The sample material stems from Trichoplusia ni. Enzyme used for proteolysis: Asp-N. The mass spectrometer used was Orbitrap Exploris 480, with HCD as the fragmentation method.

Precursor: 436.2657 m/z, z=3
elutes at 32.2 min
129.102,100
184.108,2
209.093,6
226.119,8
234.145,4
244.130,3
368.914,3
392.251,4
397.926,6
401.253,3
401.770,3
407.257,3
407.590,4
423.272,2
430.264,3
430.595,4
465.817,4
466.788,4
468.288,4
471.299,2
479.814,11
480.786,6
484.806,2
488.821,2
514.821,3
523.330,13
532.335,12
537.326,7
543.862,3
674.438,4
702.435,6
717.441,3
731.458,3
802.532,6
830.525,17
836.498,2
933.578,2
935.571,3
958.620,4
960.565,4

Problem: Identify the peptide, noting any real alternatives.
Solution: DKKVLRGYLKS
Probability: 99%

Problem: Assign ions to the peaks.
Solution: 523.33 [y9-H2O++], 532.34 [y9++], 226.12 [b2-H2O+], 537.33 [b9++], 397.93 [y10+++], 480.79 [b8++], 430.60 [precursor-NH3+++], 468.29 [y8++], 234.15 [y2+], 960.57 [b8+], 244.13 [b2+], 430.26 [precursor-H2O+++], 935.57 [y8+], 836.50 [y7+]